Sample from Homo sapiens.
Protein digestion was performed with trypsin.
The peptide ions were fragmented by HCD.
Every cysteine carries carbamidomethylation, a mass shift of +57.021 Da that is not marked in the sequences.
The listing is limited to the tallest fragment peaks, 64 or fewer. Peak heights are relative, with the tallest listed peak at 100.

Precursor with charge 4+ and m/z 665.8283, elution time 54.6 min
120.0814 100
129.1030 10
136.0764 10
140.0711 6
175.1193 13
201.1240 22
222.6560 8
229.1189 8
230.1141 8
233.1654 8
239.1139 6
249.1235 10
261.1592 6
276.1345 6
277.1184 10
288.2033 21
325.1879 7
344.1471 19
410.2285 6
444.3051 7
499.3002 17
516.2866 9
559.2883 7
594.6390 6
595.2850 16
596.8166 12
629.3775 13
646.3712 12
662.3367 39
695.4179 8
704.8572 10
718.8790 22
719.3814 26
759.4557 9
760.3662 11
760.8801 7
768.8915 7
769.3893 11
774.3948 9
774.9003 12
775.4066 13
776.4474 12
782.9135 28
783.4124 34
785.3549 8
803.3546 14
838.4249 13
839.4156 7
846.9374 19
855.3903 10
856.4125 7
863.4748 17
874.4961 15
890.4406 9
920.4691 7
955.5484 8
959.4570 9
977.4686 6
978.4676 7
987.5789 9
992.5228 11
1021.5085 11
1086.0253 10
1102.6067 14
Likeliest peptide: QTLFEDSFQQIMNMKPYDLRR - 99%
Modifications: none | Formula: C117H182N32O35S2 | Explained intensity: 58% | Source protein: NEDD4-like E3 ubiquitin-protein ligase WWP2 (WWP2, O00308) | Protein's organism: Homo sapiens | Precursor neutral mass: 2659.284 Da
Labelled peaks: imm(F) 120.0814 | y10^2 662.3367 | y12^2 13C 783.4124 | y12^2 782.9135 | y11^2 13C 719.3814 | y11^2 718.8790 | DL-CO internal 201.1240 | y13^2 846.9374 | b7-H2O 803.3546 | y12-NH3^2 13C2 775.4066 | y13-NH3^2 838.4249 | y1 175.1193 | y9^2 596.8166 | y12-NH3^2 13C 774.9003 | y16^2 1021.5085 | FE internal 277.1184 | imm(Y) 136.0764 | FE-CO internal 249.1235 | y17^2 1086.0253 | y12-NH3^2 774.3948 | LF-CO internal 233.1654 | b2 230.1141 | y3^2 222.6560 | DL internal 229.1189 | b3-H2O 325.1879 | y3 444.3051 | y14^2 920.4691 | LF internal 261.1592 | FQ internal 276.1345 | y6^2 410.2285